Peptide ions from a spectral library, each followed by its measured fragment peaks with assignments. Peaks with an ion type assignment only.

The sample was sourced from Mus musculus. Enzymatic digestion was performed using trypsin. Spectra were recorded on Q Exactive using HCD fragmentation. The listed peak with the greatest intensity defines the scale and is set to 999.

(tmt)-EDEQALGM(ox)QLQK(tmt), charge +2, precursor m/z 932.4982
101.071 54 immonium Q
230.170 999 tag ion
331.218 167 a1
359.213 296 b1
376.276 626 y1
474.240 881 b2
486.325 55 y2-H2O
487.309 101 y2-NH3
504.335 285 y2
575.286 128 a3
603.282 356 b3
617.419 202 y3
703.346 168 a4
728.452 48 y4-NH3
731.342 437 b4
745.474 78 y4
774.385 117 a5
802.378 487 b5
828.514 131 y5-CH4SO
885.535 369 y6-CH4SO
887.466 73 a6
900.499 904 parent-CH4SO(2+)
915.462 276 b6
949.532 42 y6
972.484 176 b7
998.623 162 y7-CH4SO
1055.522 94 b8-CH4SO
1069.655 84 y8-CH4SO
1183.581 89 b9-CH4SO
1197.712 21 y9-CH4SO
1198.715 25 y9-CH4SO+i
1296.664 16 b10-CH4SO
1297.665 23 b10-CH4SO+i
1326.752 55 y10-CH4SO
1327.761 59 y10-CH4SO+i
1424.719 54 b11-CH4SO
1441.778 47 y11-CH4SO
Probability correct: 99%